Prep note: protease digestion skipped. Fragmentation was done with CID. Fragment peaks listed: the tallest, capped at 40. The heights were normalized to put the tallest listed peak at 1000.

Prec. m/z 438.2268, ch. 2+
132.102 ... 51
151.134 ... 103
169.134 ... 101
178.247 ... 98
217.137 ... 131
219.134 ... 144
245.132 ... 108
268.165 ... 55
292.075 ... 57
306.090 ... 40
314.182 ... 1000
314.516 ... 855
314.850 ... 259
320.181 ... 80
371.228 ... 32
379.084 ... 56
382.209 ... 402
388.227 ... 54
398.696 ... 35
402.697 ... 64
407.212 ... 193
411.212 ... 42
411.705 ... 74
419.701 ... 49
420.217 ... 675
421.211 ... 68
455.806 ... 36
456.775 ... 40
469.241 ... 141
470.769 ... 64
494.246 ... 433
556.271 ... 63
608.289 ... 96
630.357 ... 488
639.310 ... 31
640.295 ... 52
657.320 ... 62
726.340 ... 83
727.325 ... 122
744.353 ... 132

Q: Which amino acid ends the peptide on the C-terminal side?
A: Leucine or isoleucine (L/I)

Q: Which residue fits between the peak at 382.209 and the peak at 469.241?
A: With a residue mass of 87.032, serine (S) matches the gap of 87.032.

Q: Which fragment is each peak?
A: 132.102 y(1), 219.134 y(2), 320.181 y(3), 407.212 y(4), 494.246 y(5), 608.289 y(6), 268.165 b(3), 382.209 b(4), 469.241 b(5), 556.271 b(6), 657.320 b(7), 744.353 b(8), 639.310 b(7)-H2O, 640.295 b(7)-NH3, 726.340 b(8)-H2O, 727.325 b(8)-NH3

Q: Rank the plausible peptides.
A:
1) GPLNSSTSL [99%]

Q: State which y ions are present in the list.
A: y1, y2, y3, y4, y5 and y6.

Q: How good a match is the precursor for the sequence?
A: From the calculated m/z, 438.2271, an error of -0.6 ppm follows.